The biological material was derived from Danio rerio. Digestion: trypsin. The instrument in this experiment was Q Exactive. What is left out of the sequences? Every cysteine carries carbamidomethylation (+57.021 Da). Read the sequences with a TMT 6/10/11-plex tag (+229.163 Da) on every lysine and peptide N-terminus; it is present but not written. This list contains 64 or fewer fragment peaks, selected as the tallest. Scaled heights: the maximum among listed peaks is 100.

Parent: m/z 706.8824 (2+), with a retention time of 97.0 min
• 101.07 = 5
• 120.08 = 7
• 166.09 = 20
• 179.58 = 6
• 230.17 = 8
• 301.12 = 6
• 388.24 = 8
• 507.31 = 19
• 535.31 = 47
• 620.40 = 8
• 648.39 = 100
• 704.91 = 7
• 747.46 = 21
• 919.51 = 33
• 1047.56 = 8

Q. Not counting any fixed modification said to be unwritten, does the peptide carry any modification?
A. No reportable modification.

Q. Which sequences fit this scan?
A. TGFLVGDQISF [very strong, 99%]

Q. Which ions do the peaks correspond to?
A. b4 648.39; b3 535.31; b7 919.51; b5 747.46; y1 166.09; a3 507.31; b8 1047.56; b2 388.24; a4 620.40; tag ion 230.17; imm F 120.08; int GDQ 301.12; imm Q 101.07

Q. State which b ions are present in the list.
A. b2, b3, b4, b5, b7 and b8.

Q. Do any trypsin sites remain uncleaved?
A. None were missed.

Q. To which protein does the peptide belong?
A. Glutathione S-transferase (gstp1.2, Q9DDU5), residues 139 to 149.

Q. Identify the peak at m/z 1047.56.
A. mz=1047.56; ion=b8; description=the first 8 residues (TGFLVGDQ), charge 1+